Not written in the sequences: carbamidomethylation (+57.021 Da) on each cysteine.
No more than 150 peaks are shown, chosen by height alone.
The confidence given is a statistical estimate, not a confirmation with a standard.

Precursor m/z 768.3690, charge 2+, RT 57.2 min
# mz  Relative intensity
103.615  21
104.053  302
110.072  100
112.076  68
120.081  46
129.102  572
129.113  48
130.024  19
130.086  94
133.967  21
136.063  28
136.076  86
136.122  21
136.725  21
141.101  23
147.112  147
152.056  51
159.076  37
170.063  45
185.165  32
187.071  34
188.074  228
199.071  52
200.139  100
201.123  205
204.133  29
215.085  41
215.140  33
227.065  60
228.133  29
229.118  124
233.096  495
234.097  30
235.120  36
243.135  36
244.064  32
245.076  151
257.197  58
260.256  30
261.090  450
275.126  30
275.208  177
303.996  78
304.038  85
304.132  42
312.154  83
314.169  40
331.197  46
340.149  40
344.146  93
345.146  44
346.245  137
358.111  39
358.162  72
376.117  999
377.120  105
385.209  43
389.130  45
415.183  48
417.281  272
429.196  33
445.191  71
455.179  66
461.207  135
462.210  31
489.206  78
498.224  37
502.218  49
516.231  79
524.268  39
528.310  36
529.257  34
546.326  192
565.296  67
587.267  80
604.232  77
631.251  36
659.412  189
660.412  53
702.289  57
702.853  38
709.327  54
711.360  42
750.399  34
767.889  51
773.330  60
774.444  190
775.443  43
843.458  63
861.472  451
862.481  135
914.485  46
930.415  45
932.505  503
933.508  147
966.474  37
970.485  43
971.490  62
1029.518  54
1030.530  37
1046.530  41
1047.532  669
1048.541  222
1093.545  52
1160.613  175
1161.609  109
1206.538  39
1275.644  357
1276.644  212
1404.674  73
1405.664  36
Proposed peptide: MEDLN[Deamidated]ASDIEAAKK
Match probability: 99%
Elemental formula: C63H106N16O26S; Calculated mass: 1534.7185 Da; Mass error: +3.2 ppm; Intensity explained: 79%; Backbone bonds with an ion: 13 of 13; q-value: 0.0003; Source protein: Large ribosomal subunit protein uL11 (rplK, A0AAI8QGS6); Residues: 113-126; Measured neutral mass: 1534.723 Da; Order taken from the database: none
Fragment annotation: y1 at 147.112; y2 at 275.208; y3 at 346.245; y4 at 417.281; y5 at 546.326; y6 at 659.412; y7 at 774.444; y8 at 861.472; y9 at 932.505; y10 at 1047.532; y10++ at 524.268; y11 at 1160.613; y12 at 1275.644; y13 at 1404.674; y13++ at 702.853; b2 at 261.090; b3 at 376.117; b4 at 489.206; b5 at 604.232; y1-H2O at 129.102; y1-NH3 at 130.086; y2-H2O at 257.197; y5-H2O at 528.310; y8-H2O at 843.458; y9-H2O at 914.485; y10-H2O at 1029.518; b3-H2O at 358.111; a2 at 233.096; a4 at 461.207; int. AS at 159.076; int. N[Deamidated]A at 187.071; int. AK at 200.139; int. DL-CO at 201.123; int. IE-CO at 215.140; int. ED-H2O at 227.065; int. DL at 229.118; int. IE at 243.135; int. ED at 245.076; int. IEA at 314.169; int. EDL-H2O at 340.149; int. DLN[Deamidated] at 344.146; int. EDL at 358.162; int. IEAA at 385.209; int. N[Deamidated]ASD at 389.130; int. DLN[Deamidated]A at 415.183; int. DIEA at 429.196; int. SDIE at 445.191; immonium M at 104.053; a2 isotope at 234.097; int. DLN[Deamidated] isotope at 345.146; b3 isotope at 377.120; a4 isotope at 462.210; y6 isotope at 660.412; y7 isotope at 775.443; y8 isotope at 862.481; y9 isotope at 933.508; y10-H2O isotope at 1030.530; y10 isotope at 1048.541; y11 isotope at 1161.609; y12 isotope at 1276.644

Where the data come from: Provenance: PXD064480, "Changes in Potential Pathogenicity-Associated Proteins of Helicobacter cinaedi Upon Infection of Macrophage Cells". Sample: Helicobacter cinaedi CCUG 18818 = ATCC BAA-847. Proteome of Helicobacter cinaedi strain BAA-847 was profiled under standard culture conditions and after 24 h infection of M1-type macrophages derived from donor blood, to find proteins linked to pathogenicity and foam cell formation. The sample: strain: ATCC BAA-847. Proteolysis was carried out with trypsin. The instrument was Q Exactive HF.